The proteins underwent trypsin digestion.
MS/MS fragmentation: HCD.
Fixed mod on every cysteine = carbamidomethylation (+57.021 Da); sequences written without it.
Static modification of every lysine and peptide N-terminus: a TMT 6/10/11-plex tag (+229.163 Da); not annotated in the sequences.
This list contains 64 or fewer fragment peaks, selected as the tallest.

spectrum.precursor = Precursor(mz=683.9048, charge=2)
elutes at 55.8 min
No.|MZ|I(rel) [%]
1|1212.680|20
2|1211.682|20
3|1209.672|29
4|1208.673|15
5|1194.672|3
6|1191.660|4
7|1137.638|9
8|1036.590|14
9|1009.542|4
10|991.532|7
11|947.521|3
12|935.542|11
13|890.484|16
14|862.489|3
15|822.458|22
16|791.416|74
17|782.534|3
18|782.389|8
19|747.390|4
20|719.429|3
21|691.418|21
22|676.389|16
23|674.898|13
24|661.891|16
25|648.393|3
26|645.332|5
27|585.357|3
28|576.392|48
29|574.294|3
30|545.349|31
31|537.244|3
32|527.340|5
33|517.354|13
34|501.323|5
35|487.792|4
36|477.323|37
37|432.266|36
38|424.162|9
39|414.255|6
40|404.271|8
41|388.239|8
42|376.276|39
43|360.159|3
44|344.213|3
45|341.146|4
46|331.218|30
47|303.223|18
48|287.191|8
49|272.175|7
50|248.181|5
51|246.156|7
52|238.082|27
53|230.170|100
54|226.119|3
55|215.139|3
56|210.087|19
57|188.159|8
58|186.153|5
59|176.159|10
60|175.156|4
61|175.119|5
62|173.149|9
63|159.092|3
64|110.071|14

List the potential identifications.
* TTLMDVTK (confident)

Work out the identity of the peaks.
215.14 internal TL
230.17 cleaved tag
303.22 a1
331.22 b1
360.16 internal LMD
376.28 y1
404.27 a2
414.26 b2-H2O
432.27 b2
477.32 y2
517.35 a3
527.34 b3-H2O
545.35 b3
576.39 y3
648.39 a4
674.90 parent-H2O 2+
676.39 b4
691.42 y4
791.42 b5
822.46 y5
862.49 a6
890.48 b6
935.54 y6
991.53 b7
1036.59 y7

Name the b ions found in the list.
b1, b2, b3, b4, b5, b6 and b7.

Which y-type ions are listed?
y1, y2, y3, y4, y5, y6 and y7.

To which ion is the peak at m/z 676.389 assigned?
What appears at m/z 676.389 is b4, namely the first 4 residues (TTLM), charge 1+.

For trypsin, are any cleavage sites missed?
No.